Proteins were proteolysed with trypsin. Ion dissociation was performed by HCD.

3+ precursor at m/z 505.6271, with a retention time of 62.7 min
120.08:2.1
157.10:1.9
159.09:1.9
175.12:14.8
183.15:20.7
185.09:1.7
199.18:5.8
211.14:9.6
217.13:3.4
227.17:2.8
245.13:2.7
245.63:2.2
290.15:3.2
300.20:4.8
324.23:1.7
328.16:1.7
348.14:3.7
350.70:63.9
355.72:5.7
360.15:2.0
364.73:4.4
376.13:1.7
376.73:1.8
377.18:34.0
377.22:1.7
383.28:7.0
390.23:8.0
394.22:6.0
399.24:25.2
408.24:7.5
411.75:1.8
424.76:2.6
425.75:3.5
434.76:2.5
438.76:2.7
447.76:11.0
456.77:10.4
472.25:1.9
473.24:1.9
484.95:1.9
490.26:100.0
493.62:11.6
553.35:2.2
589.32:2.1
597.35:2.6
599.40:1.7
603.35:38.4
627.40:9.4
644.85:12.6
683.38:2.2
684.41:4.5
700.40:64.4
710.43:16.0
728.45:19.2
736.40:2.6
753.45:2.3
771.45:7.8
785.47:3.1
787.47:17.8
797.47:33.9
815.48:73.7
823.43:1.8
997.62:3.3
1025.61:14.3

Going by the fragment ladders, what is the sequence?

Taking the precursor at m/z 505.6271 with its charge of 3+, we get a neutral mass of 1513.859 Da.

The y series is read from the C-terminus and starts from water plus a proton (19.018):
y1 175.12: +156.10 = R
y2 290.15: +115.03 = D
y3 377.18: +87.03 = S
y4 490.26: +113.08 = L/I
y5 603.35: +113.09 = L/I
y6 700.40: +97.05 = P
Gap from the last y ion to MH+: 814.47 = a gap that this step does not resolve

b ladder, read from the N-terminal end, beginning with a proton (1.007):
b2 227.17: +226.16 = a mass that would fit L/I + L/I
b3 383.28: +156.11 = R
b5 627.40: +244.12 = a gap (could be F + P, or L/I + M, in either order)
b6 728.45: +101.05 = T
b7 815.48: +87.03 = S
b9 1025.61: +210.13 = a gap (could be L/I + P, in either order)

These steps get as far as [226.16]R[244.12]TSPLLSDR, leaving the gaps open. Leu and Ile weigh the same, so both are written L.

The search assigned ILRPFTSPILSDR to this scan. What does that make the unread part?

226.16 = IL (calculated 226.168)
244.12 = PF (calculated 244.121)
Whole peptide: calculated 1513.862 Da, measured 1513.859.

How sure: 0.99
Peak assignments: y4 (490.26), b7 (815.48), y6 (700.40), y6^2 (350.70), y5 (603.35), y3 (377.18), b7-18 (797.47), b7-18^2 (399.24), int(PI-28) (183.15), b6 (728.45), b6-18 (710.43), y1 (175.12), b9 (1025.61), y11^2 (644.85), b8-18^2 (447.76), b8^2 (456.77), int(PI) (211.14), b5 (627.40), b7^2 (408.24), b3 (383.28), y7^2 (394.22), a2 (199.18), b6-18^2 (355.72), b6^2 (364.73), int(PF-28) (217.13), a9 (997.62), y2 (290.15), b2 (227.17), int(PF) (245.13), y4^2 (245.63), F immonium (120.08), y3-17 (360.15), int(SP-28) (157.10), y4-18 (472.25), y4-17 (473.24), int(PIL) (324.23), int(SP) (185.09), a5 (599.40)